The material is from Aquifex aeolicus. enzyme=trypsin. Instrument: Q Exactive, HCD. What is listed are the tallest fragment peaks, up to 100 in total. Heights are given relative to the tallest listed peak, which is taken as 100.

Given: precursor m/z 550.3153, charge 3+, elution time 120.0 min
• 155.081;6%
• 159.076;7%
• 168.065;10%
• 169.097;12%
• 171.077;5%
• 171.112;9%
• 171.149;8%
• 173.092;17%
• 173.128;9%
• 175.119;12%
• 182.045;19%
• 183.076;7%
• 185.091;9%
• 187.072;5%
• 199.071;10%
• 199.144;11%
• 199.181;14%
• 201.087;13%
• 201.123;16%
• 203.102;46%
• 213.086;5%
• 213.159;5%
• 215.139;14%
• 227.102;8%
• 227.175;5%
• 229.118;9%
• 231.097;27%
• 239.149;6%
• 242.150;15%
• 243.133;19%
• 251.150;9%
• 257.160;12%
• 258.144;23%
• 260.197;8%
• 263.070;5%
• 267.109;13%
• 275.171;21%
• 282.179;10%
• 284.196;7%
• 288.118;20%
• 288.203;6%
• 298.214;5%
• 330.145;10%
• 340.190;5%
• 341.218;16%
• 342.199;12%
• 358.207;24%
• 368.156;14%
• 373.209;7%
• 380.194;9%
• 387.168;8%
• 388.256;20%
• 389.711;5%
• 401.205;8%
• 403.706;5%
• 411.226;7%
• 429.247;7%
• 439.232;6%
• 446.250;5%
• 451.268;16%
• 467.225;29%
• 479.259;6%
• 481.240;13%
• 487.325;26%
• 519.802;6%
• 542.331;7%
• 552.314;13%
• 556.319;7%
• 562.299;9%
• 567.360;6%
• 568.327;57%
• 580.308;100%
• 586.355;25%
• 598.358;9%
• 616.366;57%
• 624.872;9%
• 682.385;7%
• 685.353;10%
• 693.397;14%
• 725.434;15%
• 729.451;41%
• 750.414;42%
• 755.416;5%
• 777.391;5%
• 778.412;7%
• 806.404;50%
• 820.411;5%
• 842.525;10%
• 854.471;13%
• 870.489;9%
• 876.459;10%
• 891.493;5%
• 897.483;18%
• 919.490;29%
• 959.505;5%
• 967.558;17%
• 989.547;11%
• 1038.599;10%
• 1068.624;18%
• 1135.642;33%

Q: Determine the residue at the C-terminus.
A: That is lysine (K).

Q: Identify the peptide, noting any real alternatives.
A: TEGIIPALESAHAVIK, 99%

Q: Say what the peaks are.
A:
* 616.37 = y12-NH3++
* 568.33 = y11++
* 203.10 = a2
* 1135.64 = y11
* 231.10 = b2
* 288.12 = b3
* 967.56 = y9
* 725.43 = y7
* 854.47 = y8
* 282.18 = IPA internal
* 1038.60 = y10
* 624.87 = y12++
* 260.20 = y2
* 401.21 = b4
* 682.39 = b7
* 373.21 = a4
* 284.20 = GII internal
* 411.23 = PALE internal
* 519.80 = y10++
* 567.36 = y5
* 213.09 = b2-H2O
Likely also present: VTEHIPEIIEVIQK (3+), giving b2 201.12, y2 275.17, y3 388.26, b4 467.23, y4 487.33, b5 580.31, y6 729.45, b7 806.40, b8 919.49, y9 1068.62